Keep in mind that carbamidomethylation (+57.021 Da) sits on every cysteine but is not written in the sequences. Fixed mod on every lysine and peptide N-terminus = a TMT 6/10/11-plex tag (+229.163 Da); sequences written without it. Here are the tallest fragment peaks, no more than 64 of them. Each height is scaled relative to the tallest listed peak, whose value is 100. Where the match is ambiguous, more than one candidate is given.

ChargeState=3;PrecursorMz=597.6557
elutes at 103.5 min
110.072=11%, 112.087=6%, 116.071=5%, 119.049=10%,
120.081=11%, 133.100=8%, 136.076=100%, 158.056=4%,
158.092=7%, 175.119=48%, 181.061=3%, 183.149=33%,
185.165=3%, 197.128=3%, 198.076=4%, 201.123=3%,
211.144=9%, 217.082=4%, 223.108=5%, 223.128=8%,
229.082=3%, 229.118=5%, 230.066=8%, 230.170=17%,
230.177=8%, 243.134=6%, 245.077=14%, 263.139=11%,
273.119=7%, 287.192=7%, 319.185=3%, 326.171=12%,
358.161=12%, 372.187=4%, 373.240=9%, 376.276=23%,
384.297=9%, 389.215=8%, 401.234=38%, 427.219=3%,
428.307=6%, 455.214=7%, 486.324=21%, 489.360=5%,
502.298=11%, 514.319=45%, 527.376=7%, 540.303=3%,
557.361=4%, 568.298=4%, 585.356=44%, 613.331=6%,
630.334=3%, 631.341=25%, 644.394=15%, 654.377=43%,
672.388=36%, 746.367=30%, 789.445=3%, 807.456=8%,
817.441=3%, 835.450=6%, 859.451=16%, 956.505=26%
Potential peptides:
1. GNLASYPIDELVDR (99%)
Modified residues: only the fixed ones; Calculated monoisotopic mass: 1789.9413 Da; Bond coverage: 12 of 13; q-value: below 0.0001; From protein: Threonylcarbamoyladenosine tRNA methylthiotransferase (CDKAL1, Q5VV42); Residues: 228-241; Precursor neutral mass: 1789.945 Da
Ions assigned: 175.119 -> y1, 389.215 -> y3, 502.298 -> y4, 631.341 -> y5, 746.367 -> y6, 859.451 -> y7, 956.505 -> y8, 287.192 -> b1, 401.234 -> b2, 514.319 -> b3, 585.356 -> b4, 672.388 -> b5, 835.450 -> b6, 158.092 -> y1-17, 273.119 -> y2-17, 372.187 -> y3-17, 613.331 -> y5-18, 654.377 -> b5-18, 817.441 -> b6-18, 373.240 -> a2, 486.324 -> a3, 557.361 -> a4, 644.394 -> a5, 807.456 -> a6, 183.149 -> int PI-28, 201.123 -> int ID-28, 211.144 -> int PI, 217.082 -> int DE-28, 229.118 -> int ID, 243.134 -> int EL, 245.077 -> int DE, 326.171 -> int PID, 358.161 -> int IDE, 455.214 -> int PIDE, 568.298 -> int PIDEL, 112.087 -> immonium R-17, 136.076 -> immonium Y, 230.170 -> intact tag

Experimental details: The sample under study is from Homo sapiens. Proteolysis was carried out with trypsin. Note that the data were acquired on Q Exactive HF with HCD fragmentation.